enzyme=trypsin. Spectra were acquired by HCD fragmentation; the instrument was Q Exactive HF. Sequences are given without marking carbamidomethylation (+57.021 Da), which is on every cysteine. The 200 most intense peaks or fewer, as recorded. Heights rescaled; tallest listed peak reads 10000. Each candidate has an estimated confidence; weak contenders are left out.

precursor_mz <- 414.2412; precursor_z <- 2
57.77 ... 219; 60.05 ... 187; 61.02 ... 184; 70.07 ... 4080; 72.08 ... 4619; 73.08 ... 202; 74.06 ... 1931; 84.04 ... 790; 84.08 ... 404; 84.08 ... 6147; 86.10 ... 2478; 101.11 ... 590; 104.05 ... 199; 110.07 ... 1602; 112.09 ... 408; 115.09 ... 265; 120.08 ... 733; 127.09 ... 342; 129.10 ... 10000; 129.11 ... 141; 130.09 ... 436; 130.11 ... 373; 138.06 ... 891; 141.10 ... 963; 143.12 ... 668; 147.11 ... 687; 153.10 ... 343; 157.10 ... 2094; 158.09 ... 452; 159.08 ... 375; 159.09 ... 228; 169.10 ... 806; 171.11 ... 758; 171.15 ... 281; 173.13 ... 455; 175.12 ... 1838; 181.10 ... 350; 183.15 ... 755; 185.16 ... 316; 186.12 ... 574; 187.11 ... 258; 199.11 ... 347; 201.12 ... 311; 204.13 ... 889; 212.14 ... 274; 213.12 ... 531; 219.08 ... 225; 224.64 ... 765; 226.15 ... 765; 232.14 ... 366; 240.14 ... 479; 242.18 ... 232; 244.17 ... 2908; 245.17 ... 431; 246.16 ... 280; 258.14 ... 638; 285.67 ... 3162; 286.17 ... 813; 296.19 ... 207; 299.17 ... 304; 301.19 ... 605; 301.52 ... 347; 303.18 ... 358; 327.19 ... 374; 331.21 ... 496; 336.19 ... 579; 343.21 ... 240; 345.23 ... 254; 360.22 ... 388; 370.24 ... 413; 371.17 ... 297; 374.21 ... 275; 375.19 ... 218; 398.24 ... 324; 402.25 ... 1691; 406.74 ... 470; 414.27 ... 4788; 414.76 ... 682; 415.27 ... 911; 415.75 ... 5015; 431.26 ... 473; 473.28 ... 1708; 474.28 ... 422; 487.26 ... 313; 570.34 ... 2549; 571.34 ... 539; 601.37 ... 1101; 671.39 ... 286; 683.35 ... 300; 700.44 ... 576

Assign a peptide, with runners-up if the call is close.
- GVTPAAVGR: 99%

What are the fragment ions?
immonium P 70.07; immonium V 72.08; immonium V isotope 73.08; immonium T 74.06; immonium R-NH3 112.09; a2 129.10; a2 isotope 130.11; internal PA-CO 141.10; internal AV-CO 143.12; b2 157.10; y1-NH3 158.09; internal PA 169.10; internal AV 171.11; internal VT-CO 173.13; y1 175.12; internal TP-H2O 181.10; internal TP 199.11; internal VT 201.12; y2 232.14; b3-H2O 240.14; b3 258.14; y6^2+ 285.67; y6^2+ isotope 286.17; y7-H2O^2+ 327.19; y3 331.21; y7^2+ 336.19; y4 402.25; y5 473.28; y5 isotope 474.28; y6 570.34; y6 isotope 571.34; y7 671.39
Apparently also in the isolation window: KVGIAGVGK (2+, m/z 414.77): y1 147.11; y2 204.13; y4 360.22; y5 431.26; y7 601.37; y8 700.44